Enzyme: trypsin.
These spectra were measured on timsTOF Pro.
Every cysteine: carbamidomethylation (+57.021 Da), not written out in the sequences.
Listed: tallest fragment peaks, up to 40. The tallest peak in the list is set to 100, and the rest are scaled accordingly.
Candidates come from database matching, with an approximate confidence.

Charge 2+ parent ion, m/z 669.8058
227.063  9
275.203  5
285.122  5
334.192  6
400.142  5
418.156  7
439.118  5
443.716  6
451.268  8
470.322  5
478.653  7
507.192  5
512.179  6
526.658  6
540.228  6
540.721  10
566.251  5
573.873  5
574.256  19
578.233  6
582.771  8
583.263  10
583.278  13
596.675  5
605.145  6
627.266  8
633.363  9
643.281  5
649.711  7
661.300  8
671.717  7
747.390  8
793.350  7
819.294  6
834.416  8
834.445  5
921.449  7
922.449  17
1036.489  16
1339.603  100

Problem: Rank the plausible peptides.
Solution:
1) SSQDSSDQ[Deamidated]DLKK [very likely]

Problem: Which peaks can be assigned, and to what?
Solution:
mz,ion
275.20,y(2)
285.12,b(3)-H2O
400.14,b(4)-H2O
418.16,b(4)
574.26,y(10)-NH3++
582.77,y(10)++
661.30,precursor-NH3++
747.39,y(6)
834.42,y(7)
921.45,y(8)
1036.49,y(9)